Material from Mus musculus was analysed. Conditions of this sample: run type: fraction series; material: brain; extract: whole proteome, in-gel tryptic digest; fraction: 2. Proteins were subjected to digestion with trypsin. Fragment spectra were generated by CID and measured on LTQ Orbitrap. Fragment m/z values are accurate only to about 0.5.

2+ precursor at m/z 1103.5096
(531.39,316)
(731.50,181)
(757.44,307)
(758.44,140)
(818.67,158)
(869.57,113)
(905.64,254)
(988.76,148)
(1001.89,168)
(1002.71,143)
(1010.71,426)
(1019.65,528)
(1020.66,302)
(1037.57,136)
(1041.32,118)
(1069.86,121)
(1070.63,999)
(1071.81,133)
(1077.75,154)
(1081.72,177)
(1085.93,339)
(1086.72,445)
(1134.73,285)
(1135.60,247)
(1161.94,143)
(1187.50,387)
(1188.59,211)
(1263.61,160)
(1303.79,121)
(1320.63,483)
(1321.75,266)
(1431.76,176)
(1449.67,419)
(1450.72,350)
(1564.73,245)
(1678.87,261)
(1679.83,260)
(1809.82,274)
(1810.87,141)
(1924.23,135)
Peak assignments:
531.39	y5
731.50	y7 +TV
818.67	y8 +S
1019.65	y10 +NS
1134.73	y11 +D
1263.61	y12 +E
1320.63	y13 +G
1449.67	y14 +E
1564.73	y15 +D
1678.87	y16 +N
1809.82	y17 +M
1010.71	y19++ +PL
757.44	b6
1187.50	b10
1431.76	y14-H2O
905.64	y9 or y17++
758.44	b6 M+1
1020.66	y10 M+1
1135.60	y11 M+1
1188.59	b10 M+1
1321.75	y13 M+1
1450.72	y14 M+1
1679.83	y16 M+1
1810.87	y17 M+1
First choice: WPLMNDEGEDNSSTVSIVGR
Chance of being right: 0.99
Modifications: none
Elemental formula: C92H144N26O35S
Theoretical neutral mass: 2205.0008 Da
Backbone bonds with an ion: 12 of 19
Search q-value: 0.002
Source protein: DmX-like protein 2 (Dmxl2, Q8BPN8)
Species: Mus musculus
Order taken from the database: P2-L3, N11-S12, T14-V15, S16-R20